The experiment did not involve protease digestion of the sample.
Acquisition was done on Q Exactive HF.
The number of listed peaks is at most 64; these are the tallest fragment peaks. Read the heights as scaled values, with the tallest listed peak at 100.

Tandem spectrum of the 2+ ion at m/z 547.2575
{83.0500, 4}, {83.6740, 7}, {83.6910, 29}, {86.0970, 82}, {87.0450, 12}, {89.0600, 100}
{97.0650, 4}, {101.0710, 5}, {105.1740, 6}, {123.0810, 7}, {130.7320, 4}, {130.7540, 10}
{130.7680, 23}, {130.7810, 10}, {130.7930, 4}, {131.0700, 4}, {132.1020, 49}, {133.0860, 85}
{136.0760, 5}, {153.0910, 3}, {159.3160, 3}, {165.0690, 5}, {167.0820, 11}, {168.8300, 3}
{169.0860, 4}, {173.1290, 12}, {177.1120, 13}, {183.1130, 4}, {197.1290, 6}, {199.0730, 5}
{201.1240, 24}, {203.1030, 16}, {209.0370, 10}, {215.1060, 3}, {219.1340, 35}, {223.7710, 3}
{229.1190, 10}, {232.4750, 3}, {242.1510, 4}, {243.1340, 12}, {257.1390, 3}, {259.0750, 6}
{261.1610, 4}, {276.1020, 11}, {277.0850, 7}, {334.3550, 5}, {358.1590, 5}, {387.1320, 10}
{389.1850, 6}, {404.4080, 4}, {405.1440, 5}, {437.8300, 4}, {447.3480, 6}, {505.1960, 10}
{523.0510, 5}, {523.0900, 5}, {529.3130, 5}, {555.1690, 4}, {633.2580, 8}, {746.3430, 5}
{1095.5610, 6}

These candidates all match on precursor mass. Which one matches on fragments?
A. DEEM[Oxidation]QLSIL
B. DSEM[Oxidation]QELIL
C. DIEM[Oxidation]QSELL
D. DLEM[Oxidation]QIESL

Answer D: DLEM[Oxidation]QIESL. Matched b and y ions by option: 1 for A, 1 for B, 5 for C and 7 for D.

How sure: confident, 99%
Peaks accounted for: 86.0970 (imm(L/I)), 101.0710 (imm(Q)), 132.1020 (y1), 201.1240 (a2), 219.1340 (y2), 229.1190 (b2), 358.1590 (b3), 387.1320 (internal EM[Oxidation]Q-H2O), 389.1850 (internal M[Oxidation]QI), 405.1440 (internal EM[Oxidation]Q), 505.1960 (b4), 633.2580 (b5), 746.3430 (b6)